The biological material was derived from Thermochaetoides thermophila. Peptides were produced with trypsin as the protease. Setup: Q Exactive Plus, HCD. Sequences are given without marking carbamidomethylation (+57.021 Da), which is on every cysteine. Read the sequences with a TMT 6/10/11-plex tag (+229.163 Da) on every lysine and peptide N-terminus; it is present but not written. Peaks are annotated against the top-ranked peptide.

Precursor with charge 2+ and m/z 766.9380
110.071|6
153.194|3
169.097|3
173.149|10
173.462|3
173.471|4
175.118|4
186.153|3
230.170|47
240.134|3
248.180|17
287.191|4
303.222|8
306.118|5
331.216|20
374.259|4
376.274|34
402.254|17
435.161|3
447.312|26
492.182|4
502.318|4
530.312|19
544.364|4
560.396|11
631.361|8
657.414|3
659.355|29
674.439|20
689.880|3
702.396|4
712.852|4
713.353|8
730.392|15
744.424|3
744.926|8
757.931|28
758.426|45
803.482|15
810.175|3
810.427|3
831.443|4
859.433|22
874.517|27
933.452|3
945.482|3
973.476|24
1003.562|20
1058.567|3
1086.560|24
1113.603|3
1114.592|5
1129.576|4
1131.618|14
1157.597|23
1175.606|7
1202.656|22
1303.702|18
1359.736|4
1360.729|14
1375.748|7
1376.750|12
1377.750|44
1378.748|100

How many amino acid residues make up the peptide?
A total of 10 residues.

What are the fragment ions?
376.274 → y1
447.312 → y2
560.396 → y3
674.439 → y4
803.482 → y5
874.517 → y6
1003.562 → y7
1131.618 → y8
1202.656 → y9
331.216 → b1
402.254 → b2
530.312 → b3
659.355 → b4
730.392 → b5
859.433 → b6
973.476 → b7
1086.560 → b8
1157.597 → b9
657.414 → y4-NH3
1113.603 → y8-H2O
1114.592 → y8-NH3
303.222 → a1
374.259 → a2
502.318 → a3
631.361 → a4
702.396 → a5
831.443 → a6
945.482 → a7
1058.567 → a8
757.931 → precursor-H2O 2+
758.426 → precursor-NH3 2+
230.170 → tag ion

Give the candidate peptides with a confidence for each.
  TAQEAENLAK (99%)